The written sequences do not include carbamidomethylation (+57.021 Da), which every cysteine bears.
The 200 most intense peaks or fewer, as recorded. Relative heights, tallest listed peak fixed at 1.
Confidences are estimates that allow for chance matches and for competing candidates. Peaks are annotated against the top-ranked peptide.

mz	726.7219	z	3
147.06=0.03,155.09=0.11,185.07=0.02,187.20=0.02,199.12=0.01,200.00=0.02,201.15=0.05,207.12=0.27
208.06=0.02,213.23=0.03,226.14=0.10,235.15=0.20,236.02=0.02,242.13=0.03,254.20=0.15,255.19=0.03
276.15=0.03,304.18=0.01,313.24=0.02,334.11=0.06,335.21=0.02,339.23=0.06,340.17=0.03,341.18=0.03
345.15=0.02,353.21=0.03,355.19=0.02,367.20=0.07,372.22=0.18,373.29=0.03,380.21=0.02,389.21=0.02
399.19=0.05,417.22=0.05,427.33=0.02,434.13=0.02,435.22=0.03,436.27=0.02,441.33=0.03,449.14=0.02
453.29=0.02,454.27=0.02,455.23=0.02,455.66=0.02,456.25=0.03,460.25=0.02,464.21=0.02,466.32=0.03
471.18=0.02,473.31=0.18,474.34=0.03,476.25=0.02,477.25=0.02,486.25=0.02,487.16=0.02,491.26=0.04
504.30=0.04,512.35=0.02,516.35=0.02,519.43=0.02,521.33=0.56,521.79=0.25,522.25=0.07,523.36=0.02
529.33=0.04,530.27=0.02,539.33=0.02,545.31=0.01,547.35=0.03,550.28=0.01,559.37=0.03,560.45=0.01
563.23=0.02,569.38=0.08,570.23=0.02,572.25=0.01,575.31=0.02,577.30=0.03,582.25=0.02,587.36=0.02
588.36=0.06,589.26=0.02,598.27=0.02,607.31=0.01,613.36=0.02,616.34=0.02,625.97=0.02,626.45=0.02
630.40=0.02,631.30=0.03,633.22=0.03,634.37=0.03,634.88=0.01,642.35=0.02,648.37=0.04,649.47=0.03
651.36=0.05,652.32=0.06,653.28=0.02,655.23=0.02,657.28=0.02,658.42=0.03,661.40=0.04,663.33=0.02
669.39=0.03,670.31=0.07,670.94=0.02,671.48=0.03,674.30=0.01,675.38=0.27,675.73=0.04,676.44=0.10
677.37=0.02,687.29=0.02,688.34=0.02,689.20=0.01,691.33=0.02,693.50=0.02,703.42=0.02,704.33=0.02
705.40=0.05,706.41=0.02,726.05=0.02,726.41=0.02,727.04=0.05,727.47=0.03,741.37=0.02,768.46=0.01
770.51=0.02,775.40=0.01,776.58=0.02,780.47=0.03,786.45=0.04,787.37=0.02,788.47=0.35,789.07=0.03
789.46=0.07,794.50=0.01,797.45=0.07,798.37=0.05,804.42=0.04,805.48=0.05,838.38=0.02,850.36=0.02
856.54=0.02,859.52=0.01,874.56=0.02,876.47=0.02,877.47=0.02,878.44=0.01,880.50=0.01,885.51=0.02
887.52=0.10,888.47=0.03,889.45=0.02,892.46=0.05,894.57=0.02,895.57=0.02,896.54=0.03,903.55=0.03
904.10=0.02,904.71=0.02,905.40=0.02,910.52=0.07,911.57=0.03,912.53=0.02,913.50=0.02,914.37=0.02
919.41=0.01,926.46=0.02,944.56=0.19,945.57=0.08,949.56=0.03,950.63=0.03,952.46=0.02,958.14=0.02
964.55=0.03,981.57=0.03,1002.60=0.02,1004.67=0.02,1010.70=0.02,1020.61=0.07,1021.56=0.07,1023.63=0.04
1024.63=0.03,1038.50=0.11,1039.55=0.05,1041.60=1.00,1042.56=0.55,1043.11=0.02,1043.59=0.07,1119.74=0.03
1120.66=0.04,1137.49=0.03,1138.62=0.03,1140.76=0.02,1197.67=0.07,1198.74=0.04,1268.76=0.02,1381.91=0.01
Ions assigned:
147.06 → y1+
372.22 → y3+
473.31 → y4+
588.36 → y5+
675.38 → y6+
788.47 → y7+
887.52 → y8+
944.56 → y9+
1041.60 → y10+
521.33 → y10++
1197.67 → y12+
1268.76 → y13+
235.15 → b2+
435.22 → b4+
669.39 → b6+
797.45 → b7+
910.52 → b8+
981.57 → b9+
1038.50 → b10+
569.38 → b11++
417.22 → b4-H2O+
504.30 → b5-H2O+
651.36 → b6-H2O+
892.46 → b8-H2O+
207.12 → a2+
373.29 → y3+ isotope
474.34 → y4+ isotope
589.26 → y5+ isotope
798.37 → b7+ isotope
888.47 → y8+ isotope
911.57 → b8+ isotope
945.57 → y9+ isotope
1039.55 → b10+ isotope
1042.56 → y10+ isotope
1198.74 → y12+ isotope
Peptide candidates:
#1 SFVTSFQLAGVPGVISDTPQK, 0.99
PTMs: none | Chemical formula: C99H156N24O31 | Calculated mass: 2177.1368 Da | Precursor mass error: +3.2 ppm | Share of listed intensity explained: 51% | Backbone bonds with an ion: 16 of 20

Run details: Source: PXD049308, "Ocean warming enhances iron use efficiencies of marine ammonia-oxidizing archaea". Source organism: Nitrosopumilus maritimus SCM1. Experimental condition: strain: SCM1; material: whole cells; medium: trace metal clean medium with 1 mM ammonia. Proteins were digested with trypsin. The instrument used was Orbitrap Fusion. The fragment scans are low resolution (about ±0.5 m/z).